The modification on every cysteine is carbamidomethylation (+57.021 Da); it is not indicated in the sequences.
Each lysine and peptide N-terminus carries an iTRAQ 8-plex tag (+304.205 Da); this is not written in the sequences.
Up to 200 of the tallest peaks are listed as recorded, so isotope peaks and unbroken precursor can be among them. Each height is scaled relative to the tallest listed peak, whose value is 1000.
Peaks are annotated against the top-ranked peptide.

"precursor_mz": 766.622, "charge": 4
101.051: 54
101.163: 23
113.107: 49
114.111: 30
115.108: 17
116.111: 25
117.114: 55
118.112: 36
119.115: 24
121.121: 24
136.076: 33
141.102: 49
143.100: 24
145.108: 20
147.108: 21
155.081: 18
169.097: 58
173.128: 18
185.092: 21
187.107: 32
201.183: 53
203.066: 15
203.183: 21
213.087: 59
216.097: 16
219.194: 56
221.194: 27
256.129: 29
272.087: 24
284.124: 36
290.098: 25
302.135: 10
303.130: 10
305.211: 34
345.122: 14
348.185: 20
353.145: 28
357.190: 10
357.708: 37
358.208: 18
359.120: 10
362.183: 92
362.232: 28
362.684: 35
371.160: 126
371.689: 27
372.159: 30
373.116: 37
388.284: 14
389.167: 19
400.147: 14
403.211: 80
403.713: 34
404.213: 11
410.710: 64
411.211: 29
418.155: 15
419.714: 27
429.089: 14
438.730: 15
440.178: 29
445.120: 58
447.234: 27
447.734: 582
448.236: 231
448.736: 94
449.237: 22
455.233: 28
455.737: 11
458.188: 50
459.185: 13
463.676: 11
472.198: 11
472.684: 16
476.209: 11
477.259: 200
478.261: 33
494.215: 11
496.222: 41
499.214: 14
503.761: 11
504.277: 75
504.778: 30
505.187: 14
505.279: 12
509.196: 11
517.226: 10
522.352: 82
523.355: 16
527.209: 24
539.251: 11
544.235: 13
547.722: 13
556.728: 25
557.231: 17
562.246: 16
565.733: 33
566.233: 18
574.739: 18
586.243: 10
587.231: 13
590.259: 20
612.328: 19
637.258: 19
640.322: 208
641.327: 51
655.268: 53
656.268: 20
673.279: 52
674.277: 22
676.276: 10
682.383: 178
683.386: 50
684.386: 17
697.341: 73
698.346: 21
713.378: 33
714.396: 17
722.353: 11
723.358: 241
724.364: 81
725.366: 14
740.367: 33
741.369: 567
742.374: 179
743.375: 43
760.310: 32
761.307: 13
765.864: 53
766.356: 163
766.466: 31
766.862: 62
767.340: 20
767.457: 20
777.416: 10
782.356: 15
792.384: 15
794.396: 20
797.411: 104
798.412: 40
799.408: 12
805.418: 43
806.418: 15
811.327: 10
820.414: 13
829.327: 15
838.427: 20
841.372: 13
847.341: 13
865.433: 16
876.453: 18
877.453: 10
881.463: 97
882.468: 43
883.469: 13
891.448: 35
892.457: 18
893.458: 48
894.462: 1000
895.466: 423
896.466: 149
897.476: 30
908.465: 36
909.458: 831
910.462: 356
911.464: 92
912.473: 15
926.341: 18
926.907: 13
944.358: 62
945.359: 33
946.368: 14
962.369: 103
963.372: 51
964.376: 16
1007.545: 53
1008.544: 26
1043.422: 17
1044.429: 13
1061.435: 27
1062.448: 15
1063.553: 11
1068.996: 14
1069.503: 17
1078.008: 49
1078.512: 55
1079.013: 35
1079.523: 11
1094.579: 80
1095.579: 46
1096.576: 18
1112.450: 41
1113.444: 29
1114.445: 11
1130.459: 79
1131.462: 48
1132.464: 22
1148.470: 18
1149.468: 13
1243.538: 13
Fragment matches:
- 522.352: y2
- 682.383: y3
- 797.411: y4
- 894.462: y5
- 447.734: y5++
- 1007.545: y6
- 504.277: y6++
- 1094.579: y7
- 1078.008: y18++
- 362.232: b1
- 477.259: b2
- 640.322: b3
- 741.369: b4
- 838.427: b5
- 909.458: b6
- 876.453: y5-H2O
- 438.730: y5-H2O++
- 1068.996: y18-H2O++
- 723.358: b4-H2O
- 820.414: b5-H2O
- 891.448: b6-H2O
- 612.328: a3
- 713.378: a4
- 881.463: a6
- 141.102: int. PA-CO
- 155.081: int. PG
- 169.097: int. PA
- 185.092: int. PD-CO
- 187.107: int. VS
- 203.066: int. DS
- 213.087: int. PD
- 216.097: int. SQ
- 256.129: int. PGT
- 272.087: int. DSS-H2O
- 284.124: int. SDV-H2O
- 290.098: int. DSS
- 302.135: int. SDV
- 303.130: int. SSQ
- 371.160: int. PGTD
- 373.116: int. PDC
- 389.167: int. SSDV
- 418.155: int. DSSQ
- 458.188: int. PGTDS
- 539.251: int. PAPGTD
- 805.418: int. PDCK
- 136.076: Y immonium
- 305.211: tag ion
- 113.107: reporter ion
- 114.111: reporter ion
- 115.108: reporter ion
- 116.111: reporter ion
- 117.114: reporter ion
- 118.112: reporter ion
- 119.115: reporter ion
- 121.121: reporter ion
- 372.159: int. PGTD 13C
- 448.236: y5++ 13C
- 448.736: y5++ 13C2
- 449.237: y5++ 13C3
- 459.185: int. PGTDS 13C
- 478.261: b2 13C
- 504.778: y6++ 13C
- 505.279: y6++ 13C2
- 523.355: y2 13C
- 641.327: b3 13C
- 683.386: y3 13C
- 684.386: y3 13C2
- 724.364: b4-H2O 13C
- 725.366: b4-H2O 13C2
- 742.374: b4 13C
- 743.375: b4 13C2
- 798.412: y4 13C
- 799.408: y4 13C2
- 806.418: int. PDCK 13C
- 877.453: y5-H2O 13C
- 882.468: a6 13C
- 883.469: a6 13C2
- 892.457: b6-H2O 13C
- 895.466: y5 13C
- 896.466: y5 13C2
- 897.476: y5 13C3
- 910.462: b6 13C
- 911.464: b6 13C2
- 912.473: b6 13C3
- 1008.544: y6 13C
- 1069.503: y18-H2O++ 13C
- 1078.512: y18++ 13C
- 1079.013: y18++ 13C2
- 1079.523: y18++ 13C3
- 1095.579: y7 13C
- 1096.576: y7 13C2
Assignment: GDYTPAPGTDSSQSSDVSLPDCKA (0.99)
Modified residues: only the fixed ones | Formula: C114[13C]14H203N33[15N]2O49S | Monoisotopic mass: 3062.4600 Da | Bond coverage: 12 of 23 | Order taken from the database: P7-V17, K23-A24

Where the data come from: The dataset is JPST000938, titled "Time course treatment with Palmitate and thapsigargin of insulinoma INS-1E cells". This sample is of Rattus rattus origin. Conditions of this sample: material: INS-1E insulinoma cells; strain: INS-1E. Digestion was done with trypsin. The fragmentation method was HCD, and the measurements were made on LTQ Orbitrap Velos.